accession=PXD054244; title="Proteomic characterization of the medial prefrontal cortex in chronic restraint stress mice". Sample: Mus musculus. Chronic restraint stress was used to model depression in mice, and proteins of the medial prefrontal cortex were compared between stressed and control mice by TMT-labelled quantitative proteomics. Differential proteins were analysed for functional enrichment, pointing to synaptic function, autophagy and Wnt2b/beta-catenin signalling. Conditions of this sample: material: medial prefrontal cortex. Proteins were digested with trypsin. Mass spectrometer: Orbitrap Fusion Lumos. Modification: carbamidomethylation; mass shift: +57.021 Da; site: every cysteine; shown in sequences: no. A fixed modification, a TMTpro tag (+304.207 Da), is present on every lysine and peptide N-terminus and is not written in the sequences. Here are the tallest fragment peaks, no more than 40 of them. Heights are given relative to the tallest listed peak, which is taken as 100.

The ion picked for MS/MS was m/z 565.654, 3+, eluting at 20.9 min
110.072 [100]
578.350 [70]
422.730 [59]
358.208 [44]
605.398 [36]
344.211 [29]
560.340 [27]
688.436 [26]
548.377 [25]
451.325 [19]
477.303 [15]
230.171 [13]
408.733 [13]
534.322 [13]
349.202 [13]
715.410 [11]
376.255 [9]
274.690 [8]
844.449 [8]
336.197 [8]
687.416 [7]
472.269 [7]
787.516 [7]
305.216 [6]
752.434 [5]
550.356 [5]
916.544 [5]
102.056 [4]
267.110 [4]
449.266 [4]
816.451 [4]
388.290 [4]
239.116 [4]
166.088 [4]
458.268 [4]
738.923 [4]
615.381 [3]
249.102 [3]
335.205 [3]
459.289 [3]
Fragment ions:
immonium E: 102.056
immonium H: 110.072
int. TH: 239.116
int. HE-H2O: 249.102
int. HE: 267.110
y2^2: 274.690
intact tag: 305.216
b4-H2O^2: 349.202
b4^2: 358.208
b1: 376.255
b5^2: 422.730
y1: 451.325
b2-H2O: 459.289
b6^2: 472.269
b2: 477.303
y2: 548.377
a3: 550.356
b3-H2O: 560.340
b3: 578.350
y3: 605.398
a4: 687.416
y4-CH4SO: 688.436
b4: 715.410
y4: 752.434
b5: 844.449
y6-CH4SO: 916.544
Putative peptide: ATTHEVM(ox)GPK (prob. 0.99)
Chemical formula: C61[13C]14H125N15[15N]4O22S | Bond coverage: 9 of 9 | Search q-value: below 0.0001